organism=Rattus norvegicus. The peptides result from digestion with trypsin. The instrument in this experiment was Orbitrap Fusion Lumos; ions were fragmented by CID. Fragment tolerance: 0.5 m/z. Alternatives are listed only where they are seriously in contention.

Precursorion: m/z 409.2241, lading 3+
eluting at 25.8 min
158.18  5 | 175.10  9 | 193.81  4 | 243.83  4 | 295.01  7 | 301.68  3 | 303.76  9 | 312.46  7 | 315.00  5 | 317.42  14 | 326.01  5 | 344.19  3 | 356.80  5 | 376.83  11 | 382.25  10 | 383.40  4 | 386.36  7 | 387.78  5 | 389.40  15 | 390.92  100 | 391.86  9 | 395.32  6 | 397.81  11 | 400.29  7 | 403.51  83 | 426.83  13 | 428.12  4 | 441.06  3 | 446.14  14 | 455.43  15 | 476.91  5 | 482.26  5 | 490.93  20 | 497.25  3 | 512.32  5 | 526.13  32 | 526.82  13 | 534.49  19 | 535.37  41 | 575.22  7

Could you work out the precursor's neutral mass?
It is 1224.650 Da, since (m/z − 1.00728) × 3 gives that value.

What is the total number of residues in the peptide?
Residue count: 8.

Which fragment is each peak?
| m/z | ion |
|---|---|
| 175.10 | y1 |
| 446.14 | y4 |
| 575.22 | y5 |
| 356.80 | y6^2 |
| 386.36 | b1 |
| 390.92 | b4^2 |
| 455.43 | b5^2 |
| 490.93 | b6^2 |
| 526.13 | b7^2 |
| 497.25 | b2-NH3 |
| 317.42 | y3 or b3-H2O^2 |
| 403.51 | parent-H2O^3 |

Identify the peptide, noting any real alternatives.
(+229.16)-RQHEEAAR [0.99]

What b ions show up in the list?
b1, b4, b5, b6 and b7.

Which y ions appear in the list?
y1, y4, y5 and y6.

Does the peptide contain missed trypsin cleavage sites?
The number of missed sites is 1: after R1.